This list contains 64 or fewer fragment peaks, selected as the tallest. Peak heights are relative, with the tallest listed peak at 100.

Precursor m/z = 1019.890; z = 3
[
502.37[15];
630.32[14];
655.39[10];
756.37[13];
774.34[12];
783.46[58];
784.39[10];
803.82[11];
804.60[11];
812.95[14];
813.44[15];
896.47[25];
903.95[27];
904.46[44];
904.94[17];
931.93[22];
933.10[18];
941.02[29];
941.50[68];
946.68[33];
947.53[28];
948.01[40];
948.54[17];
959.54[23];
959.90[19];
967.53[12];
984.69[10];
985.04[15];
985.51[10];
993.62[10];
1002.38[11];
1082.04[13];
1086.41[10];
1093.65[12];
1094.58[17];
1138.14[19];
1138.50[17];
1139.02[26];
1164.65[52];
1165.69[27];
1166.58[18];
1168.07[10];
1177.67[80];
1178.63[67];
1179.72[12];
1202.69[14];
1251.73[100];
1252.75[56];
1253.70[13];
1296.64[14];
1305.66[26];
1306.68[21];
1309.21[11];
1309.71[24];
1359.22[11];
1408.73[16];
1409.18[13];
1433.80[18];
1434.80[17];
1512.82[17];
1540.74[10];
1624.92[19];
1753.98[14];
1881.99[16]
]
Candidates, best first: {"(+304.21)-LVVDNTFASPYLQQPLALGADVVVHS": "strong"}
Molecular formula: C134[13C]7H222N32[15N]2O41
Calculated mass: 3056.6507 Da
Matched intensity: 59%
Bonds covered: 14 of 25
Stretches of unproven order: L1-T6, P10-Y11, P15-L16, G19-A20, D21-V22, V24-S26
Annotation:
- y6, 655.39
- y8, 783.46
- y9, 896.47
- y10, 967.53
- y12, 1177.67
- y13, 1305.66
- y14, 1433.80
- y15 2+, 774.34
- y17 2+, 904.46
- y18 2+, 948.01
- b6, 946.68
- b7, 1093.65
- b8, 1164.65
- b9, 1251.73
- b12, 1624.92
- b14 2+, 941.50
- b18 2+, 1138.14
- b22 2+, 1309.71
- b23 2+, 1359.22
- y8 isotope, 784.39
- b8 isotope, 1165.69
- y12 isotope, 1178.63
- b9 isotope, 1252.75
- y13 isotope, 1306.68
- y14 isotope, 1434.80

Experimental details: The sample was prepared from Streptomyces formicae. Proteins were proteolysed with trypsin. Acquisition: CID on Orbitrap Eclipse. Fragment masses are of low resolution, good to about 0.5 m/z.